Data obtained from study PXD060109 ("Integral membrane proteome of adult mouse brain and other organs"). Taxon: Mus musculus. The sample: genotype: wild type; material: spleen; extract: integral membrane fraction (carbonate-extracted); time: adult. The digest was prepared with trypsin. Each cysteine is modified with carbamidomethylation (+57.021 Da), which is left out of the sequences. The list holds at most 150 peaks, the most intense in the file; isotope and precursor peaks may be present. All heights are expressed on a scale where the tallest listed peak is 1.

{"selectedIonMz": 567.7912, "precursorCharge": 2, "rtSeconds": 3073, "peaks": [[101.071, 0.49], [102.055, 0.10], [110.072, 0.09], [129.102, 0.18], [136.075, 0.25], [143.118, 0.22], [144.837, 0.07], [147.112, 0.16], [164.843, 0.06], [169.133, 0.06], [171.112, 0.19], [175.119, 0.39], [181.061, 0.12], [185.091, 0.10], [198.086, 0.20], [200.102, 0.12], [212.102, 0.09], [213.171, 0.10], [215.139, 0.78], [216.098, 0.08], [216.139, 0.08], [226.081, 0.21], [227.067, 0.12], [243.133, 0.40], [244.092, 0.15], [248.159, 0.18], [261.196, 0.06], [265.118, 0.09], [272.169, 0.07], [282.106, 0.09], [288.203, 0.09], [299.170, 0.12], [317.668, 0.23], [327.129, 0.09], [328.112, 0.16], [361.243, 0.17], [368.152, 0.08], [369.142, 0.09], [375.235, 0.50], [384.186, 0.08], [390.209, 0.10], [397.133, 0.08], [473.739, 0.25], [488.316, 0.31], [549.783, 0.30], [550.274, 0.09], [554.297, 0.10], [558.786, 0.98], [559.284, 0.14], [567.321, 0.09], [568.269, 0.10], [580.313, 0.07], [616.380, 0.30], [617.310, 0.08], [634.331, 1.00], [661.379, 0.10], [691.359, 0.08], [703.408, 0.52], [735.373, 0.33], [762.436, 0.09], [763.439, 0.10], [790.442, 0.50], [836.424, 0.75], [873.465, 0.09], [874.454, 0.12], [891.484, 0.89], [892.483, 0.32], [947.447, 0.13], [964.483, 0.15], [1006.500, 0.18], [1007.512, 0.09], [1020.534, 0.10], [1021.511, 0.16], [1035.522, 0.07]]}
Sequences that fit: {"QDTSSQLSLR": "secure, 99%"}
Modified residues: none
Elemental formula: C45H79N15O19
Mass error: +0.2 ppm
Explained intensity: 43%
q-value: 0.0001
From protein: Sphingosine-1-phosphate transporter MFSD2B (Mfsd2b, Q3T9M1)
Residues: 477-486
Species: Mus musculus
Neutral mass: 1133.568 Da
Order not shown by the fragments: none
Identified fragments: 101.071 = a1, 175.119 = y1, 216.098 = a2, 226.081 = b2-H2O, 227.067 = b2-NH3, 244.092 = b2, 288.203 = y2, 327.129 = b3-H2O, 328.112 = b3-NH3, 375.235 = y3, 488.316 = y4, 558.786 = parent-H2O 2+, 559.284 = parent-H2O 2+ 13C, 616.380 = y5, 703.408 = y6, 790.442 = y7, 873.465 = y8-H2O, 874.454 = y8-NH3, 891.484 = y8, 892.483 = y8 13C, 1006.500 = y9, 1007.512 = y9 13C
Likely co-fragmented peptide: VAQTTPFNTR (2+, m/z 567.80): 171.112 = b2, 299.170 = b3, 390.209 = y3, 634.331 = y5, 735.373 = y6, 836.424 = y7, 964.483 = y8, 1035.522 = y9